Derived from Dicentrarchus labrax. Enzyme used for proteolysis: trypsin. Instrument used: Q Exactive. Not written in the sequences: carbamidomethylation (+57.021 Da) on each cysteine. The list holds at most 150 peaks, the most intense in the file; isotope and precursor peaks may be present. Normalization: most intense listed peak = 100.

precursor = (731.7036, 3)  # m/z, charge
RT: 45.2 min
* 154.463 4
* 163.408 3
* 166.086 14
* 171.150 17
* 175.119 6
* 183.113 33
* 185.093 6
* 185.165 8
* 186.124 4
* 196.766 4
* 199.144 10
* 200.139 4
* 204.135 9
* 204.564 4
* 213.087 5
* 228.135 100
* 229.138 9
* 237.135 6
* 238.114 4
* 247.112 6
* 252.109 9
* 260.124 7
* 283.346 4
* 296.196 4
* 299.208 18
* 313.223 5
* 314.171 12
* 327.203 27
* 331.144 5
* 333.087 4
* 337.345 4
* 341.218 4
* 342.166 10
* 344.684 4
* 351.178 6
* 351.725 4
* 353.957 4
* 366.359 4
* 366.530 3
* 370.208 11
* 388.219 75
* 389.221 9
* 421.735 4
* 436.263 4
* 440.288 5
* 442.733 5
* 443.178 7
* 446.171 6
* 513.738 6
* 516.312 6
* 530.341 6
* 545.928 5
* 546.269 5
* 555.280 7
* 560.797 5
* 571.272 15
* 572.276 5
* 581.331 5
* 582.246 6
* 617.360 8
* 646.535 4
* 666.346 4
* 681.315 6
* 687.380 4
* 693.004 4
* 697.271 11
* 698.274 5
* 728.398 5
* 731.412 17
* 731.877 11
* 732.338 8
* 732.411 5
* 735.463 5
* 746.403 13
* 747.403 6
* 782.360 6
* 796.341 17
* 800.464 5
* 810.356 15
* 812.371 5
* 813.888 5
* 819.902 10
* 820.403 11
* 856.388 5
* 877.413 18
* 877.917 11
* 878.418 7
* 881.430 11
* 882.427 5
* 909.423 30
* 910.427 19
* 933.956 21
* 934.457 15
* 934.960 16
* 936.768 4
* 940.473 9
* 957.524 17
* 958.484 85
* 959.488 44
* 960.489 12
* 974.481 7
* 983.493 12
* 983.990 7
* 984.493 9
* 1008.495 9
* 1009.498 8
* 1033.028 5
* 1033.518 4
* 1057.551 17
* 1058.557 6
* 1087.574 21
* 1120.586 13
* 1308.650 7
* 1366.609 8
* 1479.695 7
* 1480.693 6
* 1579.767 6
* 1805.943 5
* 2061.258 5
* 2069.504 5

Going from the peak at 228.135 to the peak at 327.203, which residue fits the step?
Here the gap is 99.068, a match for valine (V) with its residue mass of 99.068.

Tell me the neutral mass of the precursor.
The expression (m/z − 1.00728) × 3 evaluates to 2192.089 Da.

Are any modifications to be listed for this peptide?
No modifications to list.

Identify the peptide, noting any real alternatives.
GAVVIDCGINHVPDETKPSGK
Chance of being right: 0.99
Other possibilities: none

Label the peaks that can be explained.
171.150 [internal VV-28]; 185.093 [internal PS]; 186.124 [y2-18]; 199.144 [internal VV]; 200.139 [a3]; 204.135 [y2]; 213.087 [internal PD]; 228.135 [b3]; 229.138 [b3 M+1]; 237.135 [internal HV]; 252.109 [internal NH]; 299.208 [a4]; 327.203 [b4]; 331.144 [internal CGI]; 333.087 [internal DCG]; 351.178 [internal NHV]; 370.208 [y4-18]; 388.219 [y4]; 389.221 [y4 M+1]; 440.288 [b5]; 443.178 [internal PDET]; 446.171 [internal IDCG]; 516.312 [y5]; 571.272 [internal PDETK]; 572.276 [internal PDETK M+1]; 617.360 [y6]; 728.398 [y7-18]; 746.403 [y7]; 747.403 [y7 M+1]; 819.902 [y15^2+]; 820.403 [y15^2+ M+1]; 877.413 [y16^2+]; 877.917 [y16^2+ M+1]; 878.418 [y16^2+ M+2]; 933.956 [y17^2+]; 934.457 [y17^2+ M+1]; 934.960 [y17^2+ M+2]; 940.473 [y9-18]; 958.484 [y9]; 959.488 [y9 M+1]; 960.489 [y9 M+2]; 974.481 [y18-18^2+]; 983.493 [y18^2+]; 983.990 [y18^2+ M+1]; 984.493 [y18^2+ M+2]; 1033.028 [y19^2+]; 1057.551 [y10]; 1058.557 [y10 M+1]; 1308.650 [y12]

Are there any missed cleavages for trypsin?
None present.

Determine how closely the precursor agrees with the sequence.
Expected m/z 731.7038; deviation -0.3 ppm.